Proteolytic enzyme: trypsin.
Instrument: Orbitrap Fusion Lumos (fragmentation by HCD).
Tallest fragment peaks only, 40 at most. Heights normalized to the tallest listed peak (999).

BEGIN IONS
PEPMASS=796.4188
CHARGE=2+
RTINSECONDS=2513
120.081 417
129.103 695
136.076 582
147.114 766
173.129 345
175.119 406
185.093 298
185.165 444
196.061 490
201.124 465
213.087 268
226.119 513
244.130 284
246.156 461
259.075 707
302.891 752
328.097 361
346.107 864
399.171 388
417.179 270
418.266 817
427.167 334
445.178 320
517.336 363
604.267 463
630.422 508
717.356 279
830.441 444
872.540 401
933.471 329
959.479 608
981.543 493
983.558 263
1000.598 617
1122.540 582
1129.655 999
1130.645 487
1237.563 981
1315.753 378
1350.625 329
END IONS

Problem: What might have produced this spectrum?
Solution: EM[+15.9949]SVEQEILVTGIK, 99%

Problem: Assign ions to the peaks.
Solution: y(1) at 147.114, y(4) at 418.266, y(5) at 517.336, y(6) at 630.422, y(8) at 872.540, y(9) at 1000.598, y(10) at 1129.655, y(12) at 1315.753, y(1)-18 at 129.103, b(2)-64 at 213.087, b(2)-18 at 259.075, b(3)-18 at 346.107, b(4)-18 at 445.178

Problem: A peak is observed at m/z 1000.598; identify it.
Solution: The peak at m/z 1000.598 is assigned to y(9), which represents the last 9 residues (QEILVTGIK), charge 1+.

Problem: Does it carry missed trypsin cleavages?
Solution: None.